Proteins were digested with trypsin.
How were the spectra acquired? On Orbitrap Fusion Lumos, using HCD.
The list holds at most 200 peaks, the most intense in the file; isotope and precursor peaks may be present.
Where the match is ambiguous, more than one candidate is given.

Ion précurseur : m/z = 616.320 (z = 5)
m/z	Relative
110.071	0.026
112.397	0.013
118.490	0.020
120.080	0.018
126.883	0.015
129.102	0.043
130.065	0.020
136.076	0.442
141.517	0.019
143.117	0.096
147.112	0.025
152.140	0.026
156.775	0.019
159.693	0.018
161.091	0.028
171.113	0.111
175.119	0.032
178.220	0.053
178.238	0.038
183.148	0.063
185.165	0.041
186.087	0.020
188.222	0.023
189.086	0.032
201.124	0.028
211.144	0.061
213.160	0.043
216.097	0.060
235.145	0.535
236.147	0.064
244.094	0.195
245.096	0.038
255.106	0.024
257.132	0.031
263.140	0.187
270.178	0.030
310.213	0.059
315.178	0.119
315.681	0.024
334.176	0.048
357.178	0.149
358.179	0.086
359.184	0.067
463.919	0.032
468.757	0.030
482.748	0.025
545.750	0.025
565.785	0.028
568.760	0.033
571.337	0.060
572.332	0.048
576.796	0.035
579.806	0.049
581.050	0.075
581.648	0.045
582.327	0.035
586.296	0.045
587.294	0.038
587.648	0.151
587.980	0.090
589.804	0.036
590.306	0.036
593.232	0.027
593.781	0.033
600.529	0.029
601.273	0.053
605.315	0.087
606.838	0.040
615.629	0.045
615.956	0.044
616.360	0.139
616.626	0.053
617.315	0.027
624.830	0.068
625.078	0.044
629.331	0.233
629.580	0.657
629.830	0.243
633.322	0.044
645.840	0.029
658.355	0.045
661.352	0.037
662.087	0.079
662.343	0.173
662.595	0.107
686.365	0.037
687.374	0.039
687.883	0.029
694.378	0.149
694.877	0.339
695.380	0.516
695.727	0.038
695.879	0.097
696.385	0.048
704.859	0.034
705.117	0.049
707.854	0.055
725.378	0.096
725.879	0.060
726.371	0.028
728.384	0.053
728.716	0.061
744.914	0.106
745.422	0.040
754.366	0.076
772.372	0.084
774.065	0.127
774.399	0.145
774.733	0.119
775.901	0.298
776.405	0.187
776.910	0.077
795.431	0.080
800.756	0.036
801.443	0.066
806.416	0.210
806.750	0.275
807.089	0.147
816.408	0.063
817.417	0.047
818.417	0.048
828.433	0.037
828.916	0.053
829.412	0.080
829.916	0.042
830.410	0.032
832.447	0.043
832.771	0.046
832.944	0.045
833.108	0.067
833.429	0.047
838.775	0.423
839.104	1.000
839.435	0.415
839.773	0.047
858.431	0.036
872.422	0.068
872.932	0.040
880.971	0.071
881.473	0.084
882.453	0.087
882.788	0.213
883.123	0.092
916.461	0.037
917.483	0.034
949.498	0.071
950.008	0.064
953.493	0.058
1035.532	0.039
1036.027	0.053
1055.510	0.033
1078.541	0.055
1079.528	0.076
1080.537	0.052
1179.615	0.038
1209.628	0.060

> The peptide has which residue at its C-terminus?
R (arginine).

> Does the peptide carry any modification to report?
Negative.

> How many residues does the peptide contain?
Residue count: 29.

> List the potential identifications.
1) YVAVMPPHIGDHPLTGAYTVTLDGRGPSR (almost certain, 99%)

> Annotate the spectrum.
110.07: H immonium
136.08: Y immonium
175.12: y1
235.15: a2
236.15: a2 iso1
263.14: b2
315.18: y6++
315.68: y6++ iso1
334.18: b3
572.33: y5
579.81: y11++
586.30: b17+++
587.65: y17+++
587.98: y17+++ iso1
633.32: y18+++
661.35: y12++
707.85: b13++
725.38: y14++
725.88: y14++ iso1
726.37: y7-H2O
728.38: y21+++
728.72: y21+++ iso1
774.07: y22+++
774.40: y22+++ iso1
774.73: y22+++ iso2
775.90: y15++
776.41: y15++ iso1
776.91: y15++ iso2
806.42: y23+++
806.75: y23+++ iso1
807.09: y23+++ iso2
832.45: y16++
832.94: y16++ iso1
838.78: y24+++
839.10: y24+++ iso1
839.44: y24+++ iso2
839.77: y24+++ iso3
880.97: y17++
881.47: y17++ iso1
882.45: y25+++
882.79: y25+++ iso1
883.12: y25+++ iso2
949.50: y18++
1035.53: y20++
1036.03: y20++ iso1

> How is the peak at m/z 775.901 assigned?
At m/z 775.901 the ion is y15++, which denotes the last 15 residues (TGAYTVTLDGRGPSR), charge 2+.

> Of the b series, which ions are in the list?
b2, b3, b13 and b17.